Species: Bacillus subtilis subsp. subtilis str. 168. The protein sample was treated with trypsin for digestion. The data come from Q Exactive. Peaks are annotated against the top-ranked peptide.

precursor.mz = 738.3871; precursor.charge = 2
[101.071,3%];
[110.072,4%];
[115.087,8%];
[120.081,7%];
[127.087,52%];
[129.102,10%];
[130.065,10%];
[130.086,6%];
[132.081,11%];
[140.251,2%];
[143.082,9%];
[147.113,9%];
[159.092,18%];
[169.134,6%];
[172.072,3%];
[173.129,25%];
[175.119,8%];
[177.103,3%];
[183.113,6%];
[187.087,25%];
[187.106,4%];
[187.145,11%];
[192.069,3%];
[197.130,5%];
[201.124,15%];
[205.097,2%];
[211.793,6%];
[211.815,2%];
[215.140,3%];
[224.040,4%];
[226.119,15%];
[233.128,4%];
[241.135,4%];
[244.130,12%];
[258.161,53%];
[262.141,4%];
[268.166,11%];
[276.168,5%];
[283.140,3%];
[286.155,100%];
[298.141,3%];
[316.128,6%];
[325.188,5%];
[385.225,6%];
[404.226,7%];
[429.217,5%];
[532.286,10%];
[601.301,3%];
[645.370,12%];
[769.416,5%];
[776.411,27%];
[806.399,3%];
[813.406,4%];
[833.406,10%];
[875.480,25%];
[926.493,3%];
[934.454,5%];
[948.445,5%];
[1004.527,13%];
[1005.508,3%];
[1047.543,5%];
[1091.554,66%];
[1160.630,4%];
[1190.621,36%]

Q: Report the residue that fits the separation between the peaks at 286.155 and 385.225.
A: Observed 99.070, residue mass 99.068, matched to valine (V).

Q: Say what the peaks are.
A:
m/z 175.119: y1 +R
m/z 276.168: y2 +T
m/z 404.226: y3 +Q
m/z 532.286: y4 +Q
m/z 645.370: y5 +L
m/z 776.411: y6 +M
m/z 875.480: y7 +V
m/z 1004.527: y8 +E
m/z 1091.554: y9 +S
m/z 1190.621: y10 +V
m/z 286.155: b2 +VW
m/z 385.225: b3 +V
m/z 601.301: b5 +SE
m/z 813.406: b7-H2O
m/z 258.161: a2
m/z 187.106: VS internal
m/z 101.071: imm Q
m/z 159.092: imm W

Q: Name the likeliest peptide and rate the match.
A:
1. VWVSEVMLQQTR - firm, 99%